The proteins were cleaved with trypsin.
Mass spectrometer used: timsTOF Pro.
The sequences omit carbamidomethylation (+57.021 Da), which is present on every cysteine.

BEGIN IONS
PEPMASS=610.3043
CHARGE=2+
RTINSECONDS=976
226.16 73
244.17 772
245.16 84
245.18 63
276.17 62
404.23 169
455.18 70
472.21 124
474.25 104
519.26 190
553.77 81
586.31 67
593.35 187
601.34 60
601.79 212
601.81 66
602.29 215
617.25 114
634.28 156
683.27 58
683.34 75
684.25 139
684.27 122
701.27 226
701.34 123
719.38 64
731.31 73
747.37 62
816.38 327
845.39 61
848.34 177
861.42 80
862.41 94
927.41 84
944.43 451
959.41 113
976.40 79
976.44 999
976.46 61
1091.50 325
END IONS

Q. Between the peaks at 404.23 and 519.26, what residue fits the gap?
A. A difference of 115.03 is observed; it matches aspartate (D), residue mass 115.03.

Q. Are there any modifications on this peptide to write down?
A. No reportable modification.

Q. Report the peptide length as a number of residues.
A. Peptide length = 10 residues.

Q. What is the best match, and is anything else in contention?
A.
- KFQDDLNDPK | secure

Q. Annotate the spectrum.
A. 226.16 [y2-H2O], 244.17 [y2], 276.17 [b2], 404.23 [b3], 472.21 [int. QDDL], 519.26 [b4], 586.31 [y5], 601.79 [precursor-NH3²⁺], 602.29 [precursor-NH3²⁺ iso1], 617.25 [b5-NH3], 634.28 [b5], 683.34 [y6-H2O], 701.34 [y6], 747.37 [b6], 816.38 [y7], 861.42 [b7], 927.41 [y8-NH3], 944.43 [y8], 959.41 [b8-NH3], 976.44 [b8], 1091.50 [y9]

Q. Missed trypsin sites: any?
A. The number of missed sites is 1: after K1.

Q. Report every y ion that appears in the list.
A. y2, y5, y6, y7, y8 and y9.

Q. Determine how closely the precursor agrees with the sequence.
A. Theoretical m/z 610.3013; mass error +4.9 ppm.